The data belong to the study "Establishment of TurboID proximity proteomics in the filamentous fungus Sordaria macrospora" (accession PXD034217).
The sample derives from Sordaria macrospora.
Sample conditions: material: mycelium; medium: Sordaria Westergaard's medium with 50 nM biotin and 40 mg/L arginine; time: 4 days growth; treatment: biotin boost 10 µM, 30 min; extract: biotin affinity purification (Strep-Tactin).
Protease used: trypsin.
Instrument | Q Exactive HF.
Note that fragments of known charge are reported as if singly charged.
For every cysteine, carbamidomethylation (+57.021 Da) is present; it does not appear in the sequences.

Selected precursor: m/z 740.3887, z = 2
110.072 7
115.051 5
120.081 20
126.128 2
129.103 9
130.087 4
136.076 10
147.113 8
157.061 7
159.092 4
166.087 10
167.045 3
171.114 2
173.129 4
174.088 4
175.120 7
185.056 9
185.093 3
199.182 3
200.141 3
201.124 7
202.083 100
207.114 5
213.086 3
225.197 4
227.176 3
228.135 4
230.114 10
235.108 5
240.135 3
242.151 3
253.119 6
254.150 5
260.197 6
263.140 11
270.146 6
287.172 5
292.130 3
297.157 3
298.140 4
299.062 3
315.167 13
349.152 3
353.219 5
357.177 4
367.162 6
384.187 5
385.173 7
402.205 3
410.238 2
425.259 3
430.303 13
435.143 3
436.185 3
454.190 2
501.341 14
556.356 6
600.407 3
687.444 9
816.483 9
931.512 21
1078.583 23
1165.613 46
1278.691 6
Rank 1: SNISFDESVAGLLK (confident)
Modifications: none | Molecular formula: C65H106N16O23 | Share of listed intensity explained: 71% | Source protein: Diphosphomevalonate decarboxylase (SMACR_03607, A0A8S8ZZ78) | Location: 347-360 | Protein's organism: Sordaria macrospora | Precursor neutral mass: 1478.763 Da
Peak identities: 202.08 b2+, 1165.61 y11+, 1078.58 y10+, 931.51 y9+, 120.08 F immonium, 501.34 y5+, 315.17 b3+, 430.30 y4+, 129.10 y1-H2O+, 816.48 y8+, 687.44 y7+, 185.06 b2-NH3+, 147.11 y1+, 385.17 b4-NH3+, 201.12 int. IS, 260.20 y2+, 1278.69 y12+, 384.19 b4-H2O+, 287.17 a3+, 235.11 int. SF, 207.11 int. SF-CO, 174.09 a2+, 130.09 y1-NH3+, 173.13 int. IS-CO, 298.14 b3-NH3+, 228.14 int. NI, 242.15 int. AGL, 200.14 int. NI-CO, 600.41 y6+, 297.16 b3-H2O+, 199.18 int. LL-CO, 227.18 int. LL, 171.11 int. VA